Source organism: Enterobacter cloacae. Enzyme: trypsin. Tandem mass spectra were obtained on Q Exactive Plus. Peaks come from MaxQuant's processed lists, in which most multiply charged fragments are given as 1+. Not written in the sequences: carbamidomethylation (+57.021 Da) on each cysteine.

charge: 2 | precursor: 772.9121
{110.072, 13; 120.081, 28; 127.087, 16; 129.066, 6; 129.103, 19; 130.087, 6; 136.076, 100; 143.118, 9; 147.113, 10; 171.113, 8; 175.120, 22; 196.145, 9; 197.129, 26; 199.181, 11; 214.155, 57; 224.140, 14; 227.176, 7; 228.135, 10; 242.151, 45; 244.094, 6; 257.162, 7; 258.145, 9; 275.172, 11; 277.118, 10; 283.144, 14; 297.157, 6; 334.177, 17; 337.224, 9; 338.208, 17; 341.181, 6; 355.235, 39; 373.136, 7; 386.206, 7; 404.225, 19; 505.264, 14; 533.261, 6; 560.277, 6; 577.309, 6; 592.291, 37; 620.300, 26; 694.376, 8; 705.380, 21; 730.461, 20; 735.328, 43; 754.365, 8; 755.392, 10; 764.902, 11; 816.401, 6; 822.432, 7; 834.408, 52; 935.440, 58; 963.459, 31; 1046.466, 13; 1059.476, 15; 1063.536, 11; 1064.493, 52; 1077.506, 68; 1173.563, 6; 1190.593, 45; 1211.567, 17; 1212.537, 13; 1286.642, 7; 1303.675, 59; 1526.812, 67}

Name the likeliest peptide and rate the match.
- QLLLNEELSTEQK | near certain, 99%

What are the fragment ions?
1077.506: y9+
1303.675: y11+
214.155: a2+
242.151: b2+
1190.593: y10+
355.235: b3+
592.291: y5+
963.459: y8+
705.380: y6+
129.103: y1-H2O+
338.208: b3-NH3+
224.140: b2-H2O+
505.264: y4+
275.172: y2+
199.181: LL-CO internal
147.113: y1+
228.135: LN internal
337.224: b3-H2O+
258.145: y2-NH3+
694.376: b6-NH3+
227.176: LL internal
373.136: NEE internal
822.432: b7-H2O+
1286.642: y11-NH3+
257.162: y2-H2O+
386.206: y3-H2O+
244.094: NE internal
130.087: y1-NH3+
1173.563: y10-NH3+

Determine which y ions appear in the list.
y1, y2, y4, y5, y6, y8, y9, y10 and y11.

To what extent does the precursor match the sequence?
Since the calculated m/z is 772.9120, the error works out to +0.2 ppm.